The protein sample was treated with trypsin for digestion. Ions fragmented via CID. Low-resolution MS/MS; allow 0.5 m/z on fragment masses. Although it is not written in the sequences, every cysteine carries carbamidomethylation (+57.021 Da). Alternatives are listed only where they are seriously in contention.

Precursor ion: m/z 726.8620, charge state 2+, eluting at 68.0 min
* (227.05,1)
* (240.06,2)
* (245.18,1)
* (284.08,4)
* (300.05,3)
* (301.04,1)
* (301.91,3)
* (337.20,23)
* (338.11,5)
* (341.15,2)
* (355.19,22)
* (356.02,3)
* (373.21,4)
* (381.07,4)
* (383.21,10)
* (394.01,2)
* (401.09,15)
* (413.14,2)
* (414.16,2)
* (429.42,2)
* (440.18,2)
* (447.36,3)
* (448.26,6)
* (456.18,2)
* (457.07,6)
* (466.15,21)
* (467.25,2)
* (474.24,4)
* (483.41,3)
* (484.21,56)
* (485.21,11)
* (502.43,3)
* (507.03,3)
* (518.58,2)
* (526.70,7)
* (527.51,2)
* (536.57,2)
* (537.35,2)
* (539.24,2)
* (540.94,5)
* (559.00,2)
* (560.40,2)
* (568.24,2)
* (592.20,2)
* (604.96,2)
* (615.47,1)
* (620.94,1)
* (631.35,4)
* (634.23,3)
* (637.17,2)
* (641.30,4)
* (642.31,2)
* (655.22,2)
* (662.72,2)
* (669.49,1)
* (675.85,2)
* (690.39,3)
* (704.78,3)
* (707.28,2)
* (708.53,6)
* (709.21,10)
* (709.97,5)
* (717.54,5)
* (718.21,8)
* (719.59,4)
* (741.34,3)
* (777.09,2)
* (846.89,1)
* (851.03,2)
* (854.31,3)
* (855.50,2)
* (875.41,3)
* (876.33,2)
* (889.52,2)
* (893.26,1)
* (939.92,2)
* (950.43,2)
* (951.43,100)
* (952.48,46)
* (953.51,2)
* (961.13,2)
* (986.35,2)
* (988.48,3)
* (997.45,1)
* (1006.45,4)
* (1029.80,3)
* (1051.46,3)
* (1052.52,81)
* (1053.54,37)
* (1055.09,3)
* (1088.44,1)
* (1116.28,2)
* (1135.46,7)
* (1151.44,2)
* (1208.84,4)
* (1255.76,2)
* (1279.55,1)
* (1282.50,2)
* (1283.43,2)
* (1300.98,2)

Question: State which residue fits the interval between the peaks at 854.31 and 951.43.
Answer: It works out to 97.12, which fits proline (P) (residue mass 97.05).

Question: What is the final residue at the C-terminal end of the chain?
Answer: Residue: lysine (K).

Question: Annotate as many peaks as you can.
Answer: y2 +FK[+6.0201] (300.05), y3 +F (447.36), y5 +M[+15.9949]I (707.28), y6 +F (854.31), y7 +P (951.43), y8 +T (1052.52), b3 +EDG (301.91), b4 +V (401.09), b9 (1006.45), y5-NH3 (690.39), b3-H2O (284.08), b4-H2O (383.21), b5-H2O (484.21), b8-H2O (875.41), b9-H2O (988.48), b10-H2O (1135.46), a4 (373.21), a5 (474.24), b5-H2O iso1 (485.21), y6 iso1 (855.50), b8-H2O iso1 (876.33), y7 iso1 (952.48), y8 iso1 (1053.54)

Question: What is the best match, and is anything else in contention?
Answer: EDGVTPFM[+15.9949]IFFK[+6.0201] (confident)

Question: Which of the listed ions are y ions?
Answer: y2, y3, y5, y6, y7 and y8.